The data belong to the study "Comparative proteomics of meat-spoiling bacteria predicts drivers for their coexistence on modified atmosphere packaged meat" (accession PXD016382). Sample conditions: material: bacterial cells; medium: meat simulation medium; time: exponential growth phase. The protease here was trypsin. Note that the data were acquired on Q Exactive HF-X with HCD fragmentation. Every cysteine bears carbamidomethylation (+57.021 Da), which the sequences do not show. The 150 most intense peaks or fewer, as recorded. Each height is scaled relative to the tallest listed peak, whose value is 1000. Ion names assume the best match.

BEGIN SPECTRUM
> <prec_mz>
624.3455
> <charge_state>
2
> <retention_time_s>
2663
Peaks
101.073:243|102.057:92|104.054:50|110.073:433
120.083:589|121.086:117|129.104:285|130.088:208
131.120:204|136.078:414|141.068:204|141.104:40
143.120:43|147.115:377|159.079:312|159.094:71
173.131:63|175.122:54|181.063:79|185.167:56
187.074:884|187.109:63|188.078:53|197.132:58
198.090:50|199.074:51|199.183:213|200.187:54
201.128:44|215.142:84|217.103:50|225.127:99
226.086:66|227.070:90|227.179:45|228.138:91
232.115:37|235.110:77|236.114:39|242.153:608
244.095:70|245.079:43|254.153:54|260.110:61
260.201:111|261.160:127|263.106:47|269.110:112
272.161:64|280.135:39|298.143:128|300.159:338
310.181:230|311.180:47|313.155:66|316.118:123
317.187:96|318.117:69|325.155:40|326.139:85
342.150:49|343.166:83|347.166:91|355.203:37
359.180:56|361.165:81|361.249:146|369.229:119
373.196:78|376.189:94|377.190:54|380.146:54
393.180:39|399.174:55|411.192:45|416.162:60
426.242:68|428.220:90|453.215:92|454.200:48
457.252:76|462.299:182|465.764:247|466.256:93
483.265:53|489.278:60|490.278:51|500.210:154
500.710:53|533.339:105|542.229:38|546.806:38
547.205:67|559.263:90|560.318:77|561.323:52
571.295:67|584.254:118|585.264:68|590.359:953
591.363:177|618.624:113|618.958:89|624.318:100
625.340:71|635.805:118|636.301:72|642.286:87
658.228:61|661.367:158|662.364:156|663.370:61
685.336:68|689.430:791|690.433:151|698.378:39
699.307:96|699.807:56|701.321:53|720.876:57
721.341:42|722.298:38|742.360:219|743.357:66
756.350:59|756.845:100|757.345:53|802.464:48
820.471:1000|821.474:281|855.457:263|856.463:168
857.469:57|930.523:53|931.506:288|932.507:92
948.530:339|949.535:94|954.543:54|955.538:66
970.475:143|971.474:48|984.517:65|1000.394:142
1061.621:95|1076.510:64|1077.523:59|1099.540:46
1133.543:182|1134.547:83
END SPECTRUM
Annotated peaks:
y1 147.115
y2 260.201
y3 361.249
y4 462.299
y5 533.339
y6 590.359
y7 689.430
y8 820.471
y9 948.530
y10 1061.621
b2 187.074
b3 300.159
b4 428.220
b5 559.263
y1-H2O 129.104
y1-NH3 130.088
y8-H2O 802.464
y9-H2O 930.523
y9-NH3 931.506
y9-H2O 2+ 465.764
y9-NH3 2+ 466.256
b4-NH3 411.192
b10-H2O 970.475
a2 159.079
a3 272.161
int(TL-H2O) 197.132
int(TL) 215.142
int(VGA) 228.138
int(QM-CO) 232.115
int(LQ) 242.153
int(QM) 260.110
int(QMV) 359.180
int(LQM) 373.196
imm Q 101.073
imm E 102.057
imm M 104.054
b2 iso1 188.078
y6 iso1 591.363
y7 iso1 690.433
y8 iso1 821.474
y9-NH3 iso1 932.507
y9 iso1 949.535
b10-H2O iso1 971.474
Match: GELQMVGATTLK (0.99)
Modified residues: none
Mass error: +13.9 ppm
Share of listed intensity explained: 49%
Bonds covered: 10 of 11
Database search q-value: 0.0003
Probable second peptide in the scan: QDVQMHYDLGNNFYK (3+, m/z 624.63): b2 244.095, y2 310.181, b3 343.166, y3 457.252, y4 571.295, y5 685.336, y6 742.360, y9 1133.543